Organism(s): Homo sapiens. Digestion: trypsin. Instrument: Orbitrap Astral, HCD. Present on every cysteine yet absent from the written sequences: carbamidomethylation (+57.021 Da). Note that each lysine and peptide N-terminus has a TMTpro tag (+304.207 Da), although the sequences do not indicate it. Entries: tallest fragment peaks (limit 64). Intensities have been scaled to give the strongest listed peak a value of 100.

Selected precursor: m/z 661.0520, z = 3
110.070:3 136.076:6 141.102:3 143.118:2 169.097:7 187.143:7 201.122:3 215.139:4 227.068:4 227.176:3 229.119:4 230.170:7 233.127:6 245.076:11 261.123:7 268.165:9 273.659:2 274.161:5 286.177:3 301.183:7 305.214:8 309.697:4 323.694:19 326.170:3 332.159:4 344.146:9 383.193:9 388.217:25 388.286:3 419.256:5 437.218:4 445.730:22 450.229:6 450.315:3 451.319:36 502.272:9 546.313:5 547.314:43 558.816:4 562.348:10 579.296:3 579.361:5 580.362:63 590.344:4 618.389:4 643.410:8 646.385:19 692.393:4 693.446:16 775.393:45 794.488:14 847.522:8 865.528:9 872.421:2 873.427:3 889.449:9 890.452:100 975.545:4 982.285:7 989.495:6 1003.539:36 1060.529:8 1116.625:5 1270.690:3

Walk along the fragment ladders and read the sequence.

The precursor ion (m/z 661.0520, charge 3+) has a neutral mass of 1980.134 Da.

y fragments, read from the C-terminus, starting with one water and one proton (19.018):
y1 451.319: +432.301 = K(+304.21)
y2 580.362: +129.043 = E
y3 693.446: +113.084 = L/I
y4 794.488: +101.042 = T
y5 865.528: +71.040 = A
Mass difference, last y ion to MH+: 1115.61 = a stretch that the mass alone does not identify

b ions, from the N-terminus, starting at a proton (1.007):
b1 419.256: +418.249 = N with the terminal +304.21
b2 547.314: +128.058 = Q
b3 646.385: +99.071 = V
b5 890.452: +244.067 = possibly D + E
b6 1003.539: +113.087 = L/I
b7 1116.625: +113.086 = L/I

That gives NQV[244.067 Da]LLATLEK; these steps do not settle the rest. Leu and Ile weigh the same, so both are written L.

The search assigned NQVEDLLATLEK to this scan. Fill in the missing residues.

244.067 = ED (calculated 244.070)
The whole peptide comes to 1980.139 Da, against 1980.134 measured.

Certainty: 99%
Identified fragments:
- internal TL-CO, 187.143
- internal VE-CO, 201.122
- internal TL, 215.139
- internal ED-H2O, 227.068
- internal LL, 227.176
- internal VE, 229.119
- internal ED, 245.076
- internal LAT-H2O, 268.165
- internal LAT, 286.177
- cleaved tag, 305.214
- internal VED, 344.146
- b1, 419.256
- y1, 451.319
- b2, 547.314
- y2-H2O, 562.348
- y2, 580.362
- a3, 618.389
- b3, 646.385
- y3, 693.446
- y4, 794.488
- y5-H2O, 847.522
- y5, 865.528
- b5-NH3, 873.427
- b5, 890.452
- a6, 975.545
- b6, 1003.539
- b7, 1116.625
- b9-H2O, 1270.690